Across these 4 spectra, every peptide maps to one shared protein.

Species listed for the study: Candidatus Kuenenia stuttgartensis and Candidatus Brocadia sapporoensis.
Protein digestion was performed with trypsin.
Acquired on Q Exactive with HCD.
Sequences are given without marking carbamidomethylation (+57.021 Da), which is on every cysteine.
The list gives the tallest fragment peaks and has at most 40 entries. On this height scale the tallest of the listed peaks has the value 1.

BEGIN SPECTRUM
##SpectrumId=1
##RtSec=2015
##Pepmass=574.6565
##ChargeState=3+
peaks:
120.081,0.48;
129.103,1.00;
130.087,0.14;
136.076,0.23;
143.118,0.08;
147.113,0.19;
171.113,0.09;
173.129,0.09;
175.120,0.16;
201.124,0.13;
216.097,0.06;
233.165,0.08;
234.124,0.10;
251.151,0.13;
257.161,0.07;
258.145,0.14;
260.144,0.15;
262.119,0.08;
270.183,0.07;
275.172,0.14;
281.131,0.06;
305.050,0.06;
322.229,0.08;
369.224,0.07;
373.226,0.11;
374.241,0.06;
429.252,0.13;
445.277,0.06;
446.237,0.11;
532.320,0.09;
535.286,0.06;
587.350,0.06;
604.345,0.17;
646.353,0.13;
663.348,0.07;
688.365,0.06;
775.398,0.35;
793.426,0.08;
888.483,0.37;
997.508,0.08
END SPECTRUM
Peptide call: KKITTVEEFNSAVQK (99%)
Fragment matches: 129.103 b2(2+) | 120.081 immonium F | 147.113 y1 | 275.172 y2 | 258.145 y2-NH3 | 130.087 y1-NH3 | 646.353 y6 | 201.124 int. TV | 234.124 int. FN-CO | 171.113 int. AV | 173.129 int. TV-CO | 262.119 int. FN | 143.118 int. AV-CO | 793.426 y7 | 257.161 y2-H2O | 374.241 y3 | 445.277 y4

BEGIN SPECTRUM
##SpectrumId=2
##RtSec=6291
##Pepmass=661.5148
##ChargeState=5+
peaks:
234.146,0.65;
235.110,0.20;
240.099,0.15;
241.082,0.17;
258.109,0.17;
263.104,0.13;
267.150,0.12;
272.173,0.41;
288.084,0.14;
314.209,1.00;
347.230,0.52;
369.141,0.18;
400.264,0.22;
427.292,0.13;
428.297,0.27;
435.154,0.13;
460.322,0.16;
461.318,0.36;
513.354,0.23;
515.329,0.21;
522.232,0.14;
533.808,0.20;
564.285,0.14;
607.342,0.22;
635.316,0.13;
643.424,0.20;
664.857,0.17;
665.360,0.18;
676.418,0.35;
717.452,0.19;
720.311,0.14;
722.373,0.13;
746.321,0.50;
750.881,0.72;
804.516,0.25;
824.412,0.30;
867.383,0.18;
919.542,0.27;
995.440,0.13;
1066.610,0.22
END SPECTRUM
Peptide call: QEQEQFRDFWDFFGDDFFDKYLKPR (99%)
Fragment matches: 750.881 y12(2+) | 746.321 b11-H2O(2+) | 272.173 y2 | 676.418 y5 | 824.412 y13(2+) | 919.542 y7 | 804.516 y6 | 513.354 y4 | 1066.610 y8 | 607.342 y9(2+) | 533.808 y8(2+) | 235.110 int. DF-CO | 665.360 y10(2+)+i | 369.141 b3-NH3 | 241.082 b2-NH3 | 664.857 y10(2+) | 258.109 b2 | 240.099 b2-H2O | 288.084 int. GDD | 522.232 b8-H2O(2+) | 722.373 y11(2+) | 435.154 int. FGDD | 263.104 int. DF

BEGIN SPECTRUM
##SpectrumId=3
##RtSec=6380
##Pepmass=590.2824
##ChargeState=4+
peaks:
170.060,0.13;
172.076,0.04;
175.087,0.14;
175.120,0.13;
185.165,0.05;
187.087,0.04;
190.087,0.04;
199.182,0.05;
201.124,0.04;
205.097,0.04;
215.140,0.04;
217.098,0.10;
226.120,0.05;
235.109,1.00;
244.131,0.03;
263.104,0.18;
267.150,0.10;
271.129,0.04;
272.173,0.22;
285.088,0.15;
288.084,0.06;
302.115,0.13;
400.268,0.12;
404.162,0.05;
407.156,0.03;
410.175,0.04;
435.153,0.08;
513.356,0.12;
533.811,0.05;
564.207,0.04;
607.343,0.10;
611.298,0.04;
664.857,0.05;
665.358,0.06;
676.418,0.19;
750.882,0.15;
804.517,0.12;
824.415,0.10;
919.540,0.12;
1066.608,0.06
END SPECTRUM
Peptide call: DFWDFFGDDFFDKYLKPR (99%)
Fragment matches: 235.109 a2 | 272.173 y2 | 676.418 y5 | 263.104 b2 | 750.882 y12(2+) | 302.115 int. WD | 175.120 y1 | 919.540 y7 | 400.268 y3 | 804.517 y6 | 513.356 y4 | 824.415 y13(2+) | 607.343 y9(2+) | 435.153 int. FGDD | 1066.608 y8 | 288.084 int. GDD | 665.358 y10(2+)+i | 664.857 y10(2+) | 533.811 y8(2+) | 410.175 int. DFF | 564.207 b4 | 205.097 int. FG | 244.131 int. DK

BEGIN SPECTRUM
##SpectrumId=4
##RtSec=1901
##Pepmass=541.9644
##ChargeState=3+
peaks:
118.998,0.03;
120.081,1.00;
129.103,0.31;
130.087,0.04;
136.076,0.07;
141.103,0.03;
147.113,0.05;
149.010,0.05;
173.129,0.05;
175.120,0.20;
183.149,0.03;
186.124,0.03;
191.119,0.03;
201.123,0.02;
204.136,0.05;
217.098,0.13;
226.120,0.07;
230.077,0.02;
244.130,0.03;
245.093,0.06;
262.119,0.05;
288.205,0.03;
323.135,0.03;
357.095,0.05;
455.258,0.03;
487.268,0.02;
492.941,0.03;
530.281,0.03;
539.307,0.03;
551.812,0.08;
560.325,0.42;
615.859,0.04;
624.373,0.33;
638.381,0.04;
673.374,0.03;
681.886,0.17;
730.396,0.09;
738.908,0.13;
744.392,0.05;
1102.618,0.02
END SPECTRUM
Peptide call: FNDKPIRDVNHLR (99%)
Fragment matches: 120.081 immonium F | 560.325 y9(2+) | 624.373 y10(2+) | 175.120 y1 | 681.886 y11(2+) | 738.908 y12(2+) | 730.396 y12-NH3(2+) | 551.812 y9-NH3(2+) | 245.093 b2-NH3 | 262.119 b2 | 638.381 y5 | 615.859 y10-NH3(2+) | 539.307 y4 | 244.130 int. DK | 673.374 y11-NH3(2+) | 492.941 y12(3+) | 455.258 y7(2+) | 288.205 y2 | 1102.618 y9-NH3 | 230.077 int. ND

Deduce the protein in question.
Probable periplasmic serine endoprotease DegP-like (degP, Q1Q2D9, Kuenenia stuttgartiensis).

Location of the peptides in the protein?
QEQEQFRDFWDFFGDDFFDKYLKPR (98-122), DFWDFFGDDFFDKYLKPR (105-122), FNDKPIRDVNHLR (358-370), KKITTVEEFNSAVQK (471-485).

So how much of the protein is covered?
A total of 53 of 512 residues (10%).